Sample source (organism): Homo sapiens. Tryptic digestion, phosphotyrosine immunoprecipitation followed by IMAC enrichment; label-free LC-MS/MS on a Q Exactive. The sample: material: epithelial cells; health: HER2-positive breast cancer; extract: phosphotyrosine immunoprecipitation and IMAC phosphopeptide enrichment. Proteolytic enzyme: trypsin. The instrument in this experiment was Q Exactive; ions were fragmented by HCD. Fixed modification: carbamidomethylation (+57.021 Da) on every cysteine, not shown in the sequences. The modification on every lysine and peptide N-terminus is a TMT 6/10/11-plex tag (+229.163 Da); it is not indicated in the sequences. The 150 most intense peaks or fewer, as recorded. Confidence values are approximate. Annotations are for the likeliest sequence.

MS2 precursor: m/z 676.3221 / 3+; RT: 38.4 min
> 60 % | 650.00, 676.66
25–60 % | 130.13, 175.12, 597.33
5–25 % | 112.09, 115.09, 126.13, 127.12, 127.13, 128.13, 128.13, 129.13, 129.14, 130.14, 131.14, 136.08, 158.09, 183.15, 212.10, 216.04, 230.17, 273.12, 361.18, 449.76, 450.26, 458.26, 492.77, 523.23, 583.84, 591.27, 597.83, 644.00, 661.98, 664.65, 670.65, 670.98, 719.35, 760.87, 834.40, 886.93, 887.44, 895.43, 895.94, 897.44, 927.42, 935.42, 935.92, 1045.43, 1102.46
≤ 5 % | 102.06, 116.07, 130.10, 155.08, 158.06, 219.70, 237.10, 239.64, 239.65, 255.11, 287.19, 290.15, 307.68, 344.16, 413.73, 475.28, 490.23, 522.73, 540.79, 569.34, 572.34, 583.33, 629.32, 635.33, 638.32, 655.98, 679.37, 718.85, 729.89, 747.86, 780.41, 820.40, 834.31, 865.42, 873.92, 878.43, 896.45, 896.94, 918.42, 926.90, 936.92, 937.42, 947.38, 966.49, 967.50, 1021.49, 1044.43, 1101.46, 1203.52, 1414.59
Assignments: 175.12 = y1 +R; 290.15 = y2 +D; 361.18 = y3 +A; 490.23 = y4 +E; 591.27 = y5 +T; 834.31 = y6 +Y(ph); 947.38 = y7 +L; 1044.43 = y8 +P; 522.73 = y8++; 1101.46 = y9 +G; 287.19 = b1 +G; 458.26 = b3 +GN; 307.68 = b4++ +R; 540.79 = b9++; 597.33 = b10++ +L; 718.85 = b11++ +Y(ph); 158.09 = y1-NH3; 273.12 = y2-NH3; 344.16 = y3-NH3; 966.49 = b8-NH3; 760.87 = b12-NH3++; 918.42 = b15-NH3++; 670.65 = prec-NH3+++; 102.06 = immonium E; 112.09 = immonium R-NH3; 136.08 = immonium Y; 216.04 = immonium Y(ph); 230.17 = intact tag; 126.13 = tag reporter; 127.12 = tag reporter; 127.13 = tag reporter; 128.13 = tag reporter; 128.13 = tag reporter; 129.13 = tag reporter; 129.14 = tag reporter; 130.13 = tag reporter; 130.14 = tag reporter; 131.14 = tag reporter; 597.83 = b10++ M+1; 670.98 = prec-NH3+++ M+1; 967.50 = b8-NH3 M+1
What it could be:
1. GGNRPNTGPLY(ph)TEADR | very high, 99%
Modifications: phosphorylation on Y11
Elemental formula: C79[13C]4H133N25[15N]O31P
Explained intensity: 47%
Backbone bonds with an ion: 12 of 15
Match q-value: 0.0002
Protein match: Pleckstrin homology domain-containing family A member 5 (PLEKHA5, Q9HAU0)
Organism: Homo sapiens
Neutral mass: 2025.944 Da